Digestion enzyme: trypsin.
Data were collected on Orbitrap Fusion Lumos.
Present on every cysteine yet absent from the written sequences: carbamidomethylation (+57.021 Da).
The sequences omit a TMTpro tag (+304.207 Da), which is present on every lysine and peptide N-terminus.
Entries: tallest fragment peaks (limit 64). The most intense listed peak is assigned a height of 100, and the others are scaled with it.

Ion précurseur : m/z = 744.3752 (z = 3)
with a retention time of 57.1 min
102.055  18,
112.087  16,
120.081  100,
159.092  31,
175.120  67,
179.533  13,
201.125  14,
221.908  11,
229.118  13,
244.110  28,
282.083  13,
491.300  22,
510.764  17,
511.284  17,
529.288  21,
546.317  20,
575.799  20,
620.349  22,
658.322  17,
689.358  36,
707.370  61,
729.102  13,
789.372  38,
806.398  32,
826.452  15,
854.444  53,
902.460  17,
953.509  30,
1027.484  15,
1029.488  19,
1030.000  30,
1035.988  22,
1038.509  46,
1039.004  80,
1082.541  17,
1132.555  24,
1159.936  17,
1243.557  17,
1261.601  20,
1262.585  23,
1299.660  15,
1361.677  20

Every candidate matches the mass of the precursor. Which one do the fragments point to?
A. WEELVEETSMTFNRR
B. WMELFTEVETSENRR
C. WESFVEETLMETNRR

C, that is, WESFVEETLMETNRR.

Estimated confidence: 0.99
Peak identities:
y1+ +R 175.120
y4+ +TNR 546.317
y6+ +ME 806.398
y8++ +TL 510.764
b1+ +W 491.300
b2+ +E 620.349
b3+ +S 707.370
b4+ +F 854.444
b5+ +V 953.509
b6+ +E 1082.541
y4-NH3+ 529.288
y5-NH3+ 658.322
y6-NH3+ 789.372
y7-NH3+ 902.460
y9-NH3+ 1132.555
y10-NH3+ 1261.601
b3-H2O+ 689.358
a4+ 826.452
int(VE-CO) 201.125
int(VE) 229.118
immonium E 102.055
immonium R-NH3 112.087
immonium F 120.081
immonium W 159.092